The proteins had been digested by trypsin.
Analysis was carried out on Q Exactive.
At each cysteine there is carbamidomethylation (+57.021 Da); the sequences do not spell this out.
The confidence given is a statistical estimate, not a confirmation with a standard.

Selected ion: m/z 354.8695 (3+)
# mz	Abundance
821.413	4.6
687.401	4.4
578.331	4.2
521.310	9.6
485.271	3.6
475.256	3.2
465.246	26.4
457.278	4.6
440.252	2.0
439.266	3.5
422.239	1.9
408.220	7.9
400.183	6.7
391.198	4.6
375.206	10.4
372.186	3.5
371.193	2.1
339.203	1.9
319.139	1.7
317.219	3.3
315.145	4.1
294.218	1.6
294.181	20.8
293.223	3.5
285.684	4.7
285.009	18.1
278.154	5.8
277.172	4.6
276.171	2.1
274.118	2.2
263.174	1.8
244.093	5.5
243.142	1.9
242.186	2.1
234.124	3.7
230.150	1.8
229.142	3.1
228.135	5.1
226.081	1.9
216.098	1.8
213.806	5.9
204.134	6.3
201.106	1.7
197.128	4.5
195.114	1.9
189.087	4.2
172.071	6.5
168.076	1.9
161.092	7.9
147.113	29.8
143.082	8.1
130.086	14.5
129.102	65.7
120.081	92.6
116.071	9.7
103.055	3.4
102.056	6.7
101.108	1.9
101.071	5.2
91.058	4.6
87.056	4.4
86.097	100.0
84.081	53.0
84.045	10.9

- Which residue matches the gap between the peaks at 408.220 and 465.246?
  A residue mass of 57.021, that of glycine (G), matches the observed gap of 57.026.

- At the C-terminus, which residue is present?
  The residue is lysine (K).

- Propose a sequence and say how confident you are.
  IKNELGNFK
Probability correct: 99%

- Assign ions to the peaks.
  imm(E-18) 84.045 | imm(K-17) 84.081 | imm(L/I) 86.097 | imm(N) 87.056 | imm(K) 101.108 | imm(E) 102.056 | imm(F) 120.081 | y1-18 129.102 | y1-17 130.086 | y1 147.113 | int GN 172.071 | int NE-28 216.098 | int NE-18 226.081 | b2 242.186 | b4^2 243.142 | int NE 244.093 | y2-18 276.171 | y2 294.181 | int GNF 319.139 | b3-17 339.203 | int KNE 372.186 | y3-17 391.198 | y3 408.220 | a4 457.278 | y4 465.246 | y8^2 475.256 | b4 485.271 | y5 578.331 | y7 821.413

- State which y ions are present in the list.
  y1, y2, y3, y4, y5, y7 and y8.

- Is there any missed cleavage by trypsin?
  1 missed, following K2.